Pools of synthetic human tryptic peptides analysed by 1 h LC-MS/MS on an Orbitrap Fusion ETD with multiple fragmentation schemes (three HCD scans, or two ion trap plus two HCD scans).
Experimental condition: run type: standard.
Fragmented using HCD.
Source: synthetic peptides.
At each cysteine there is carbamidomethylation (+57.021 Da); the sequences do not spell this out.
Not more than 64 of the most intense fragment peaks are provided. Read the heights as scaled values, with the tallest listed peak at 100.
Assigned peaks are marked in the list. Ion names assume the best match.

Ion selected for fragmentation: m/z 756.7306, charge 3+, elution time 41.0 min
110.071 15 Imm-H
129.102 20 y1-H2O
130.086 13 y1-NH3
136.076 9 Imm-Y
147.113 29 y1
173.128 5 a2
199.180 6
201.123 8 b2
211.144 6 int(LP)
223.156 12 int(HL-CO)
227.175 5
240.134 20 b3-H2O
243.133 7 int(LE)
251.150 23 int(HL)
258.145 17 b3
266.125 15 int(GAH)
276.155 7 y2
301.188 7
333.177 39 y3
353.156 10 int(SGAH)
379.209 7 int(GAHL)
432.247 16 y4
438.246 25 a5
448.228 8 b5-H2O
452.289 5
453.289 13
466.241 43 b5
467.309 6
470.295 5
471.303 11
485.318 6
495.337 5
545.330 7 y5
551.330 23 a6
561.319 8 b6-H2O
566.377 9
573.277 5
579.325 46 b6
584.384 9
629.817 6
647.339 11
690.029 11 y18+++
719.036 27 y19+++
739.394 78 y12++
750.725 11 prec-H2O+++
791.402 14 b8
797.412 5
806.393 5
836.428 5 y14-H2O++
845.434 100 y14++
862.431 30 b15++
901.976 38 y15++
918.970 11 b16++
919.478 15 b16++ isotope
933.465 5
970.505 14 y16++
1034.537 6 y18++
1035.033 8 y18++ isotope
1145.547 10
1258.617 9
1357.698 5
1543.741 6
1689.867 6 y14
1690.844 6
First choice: LSGAHLPDWGYRQLEIVGEK, 99%
Mods: none
Chemical formula: C103H158N28O30
Calculated mass: 2267.1699 Da
Matched intensity: 83%
Precursor neutral mass: 2267.170 Da
Order not shown by the fragments: P7-D8, W9-E15